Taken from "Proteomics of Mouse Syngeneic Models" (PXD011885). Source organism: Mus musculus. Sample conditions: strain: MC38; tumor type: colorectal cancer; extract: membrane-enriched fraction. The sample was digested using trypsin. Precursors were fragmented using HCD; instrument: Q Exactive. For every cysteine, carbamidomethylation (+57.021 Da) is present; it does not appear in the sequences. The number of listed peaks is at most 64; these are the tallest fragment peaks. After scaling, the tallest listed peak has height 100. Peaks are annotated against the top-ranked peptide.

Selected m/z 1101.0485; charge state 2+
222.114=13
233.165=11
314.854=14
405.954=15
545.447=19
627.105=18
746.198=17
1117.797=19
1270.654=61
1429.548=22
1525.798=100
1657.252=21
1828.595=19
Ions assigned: 1525.798 = y(16) | 1270.654 = y(13) | 233.165 = a(2)
Interpretation: FLNWDPGTPVAPVIGGSSCAR
P(correct): 60%
Lower-ranked matches: none found
Precursor neutral mass: 2200.082 Da